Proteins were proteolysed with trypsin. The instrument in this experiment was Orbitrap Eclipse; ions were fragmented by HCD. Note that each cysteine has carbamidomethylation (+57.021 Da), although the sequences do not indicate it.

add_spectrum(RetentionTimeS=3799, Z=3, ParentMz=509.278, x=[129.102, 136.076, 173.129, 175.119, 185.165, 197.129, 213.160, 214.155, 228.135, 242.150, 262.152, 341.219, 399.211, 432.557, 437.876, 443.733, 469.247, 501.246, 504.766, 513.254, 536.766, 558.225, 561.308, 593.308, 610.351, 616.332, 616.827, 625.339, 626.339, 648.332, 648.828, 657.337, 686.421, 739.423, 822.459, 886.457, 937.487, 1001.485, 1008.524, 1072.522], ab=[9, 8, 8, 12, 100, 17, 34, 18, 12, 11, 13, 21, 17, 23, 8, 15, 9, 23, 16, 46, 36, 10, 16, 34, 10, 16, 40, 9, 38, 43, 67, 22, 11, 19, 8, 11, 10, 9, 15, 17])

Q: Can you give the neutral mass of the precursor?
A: Take the m/z, subtract 1.00728, multiply what remains by 3, and you get 1524.812 Da.

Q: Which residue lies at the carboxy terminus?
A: Residue: arginine (R).

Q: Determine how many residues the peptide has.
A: It contains 13 residues.

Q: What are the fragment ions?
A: 175.119: y1, 262.152: y2, 399.211: y3, 513.254: y4, 626.339: y5, 739.423: y6, 886.457: y7, 443.733: y7++, 1001.485: y8, 501.246: y8++, 1072.522: y9, 536.766: y9++, 593.308: y10++, 657.337: y11++, 213.160: b2, 341.219: b3, 822.459: y7-CH4SO, 937.487: y8-CH4SO, 469.247: y8-CH4SO++, 1008.524: y9-CH4SO, 504.766: y9-CH4SO++, 561.308: y10-CH4SO++, 625.339: y11-CH4SO++, 648.332: y11-H2O++, 648.828: y11-NH3++, 185.165: a2, 214.155: internal QL-CO, 228.135: internal VQ, 242.150: internal QL

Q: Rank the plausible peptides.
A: LVQLADM[Oxidation]LLNHSR
P(correct): 99%